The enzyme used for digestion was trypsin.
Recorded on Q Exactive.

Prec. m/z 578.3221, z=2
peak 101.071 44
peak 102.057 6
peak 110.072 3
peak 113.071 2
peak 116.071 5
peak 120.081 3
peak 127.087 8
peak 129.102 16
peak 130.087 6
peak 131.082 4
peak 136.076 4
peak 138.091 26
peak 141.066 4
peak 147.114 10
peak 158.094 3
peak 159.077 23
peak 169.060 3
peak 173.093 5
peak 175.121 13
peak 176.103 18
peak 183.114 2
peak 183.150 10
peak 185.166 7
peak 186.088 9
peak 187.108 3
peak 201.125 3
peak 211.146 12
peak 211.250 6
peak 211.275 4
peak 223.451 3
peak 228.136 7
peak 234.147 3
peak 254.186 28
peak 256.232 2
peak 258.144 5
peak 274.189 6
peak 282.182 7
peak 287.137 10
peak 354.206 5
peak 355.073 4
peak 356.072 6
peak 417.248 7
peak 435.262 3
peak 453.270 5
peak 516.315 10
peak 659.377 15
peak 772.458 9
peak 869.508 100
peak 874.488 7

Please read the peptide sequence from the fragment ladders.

The precursor at m/z 578.3221, charge 2+, has a neutral mass of 1154.630 Da.

y series read C-terminus first; origin at water plus a proton (19.018):
y1 175.121: +156.103 = R
y3 417.248: +242.127 = a mass that would fit E + L/I, or K + N
y4 516.315: +99.067 = V
y5 659.377: +143.062 = E(+14.02)
y6 772.458: +113.081 = L/I
y7 869.508: +97.050 = P
Step from the last y ion to MH+: 286.13 = a gap (residues unknown)

The b series goes from the N-terminus, and its starting value is a proton (1.007):
b2 159.077: +158.070 = a mass that would fit A + S, or G + T
b3 287.137: +128.060 = Q

Combined: <158.070>QPLE(+14.02)V<242.127>R. These steps give only the mass of each gap. Each L may be isoleucine.

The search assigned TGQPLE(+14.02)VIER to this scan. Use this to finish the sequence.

The gap of 158.070 is TG, calculated 158.069.
The gap of 242.127 is IE, calculated 242.127.
Total: 1154.630 Da calculated, 1154.630 Da from the precursor.

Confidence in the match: strong
Identified fragments: {"imm(Q)": 101.071, "imm(E)": 102.057, "a(2)": 131.082, "b(2)-H2O": 141.066, "y(1)-NH3": 158.094, "b(2)": 159.077, "y(1)": 175.121, "b(3)": 287.137, "int PLE(+14.02)": 354.206, "y(3)": 417.248, "y(7)++": 435.262, "int PLE(+14.02)V": 453.270, "y(4)": 516.315, "y(5)": 659.377, "y(6)": 772.458, "y(7)": 869.508}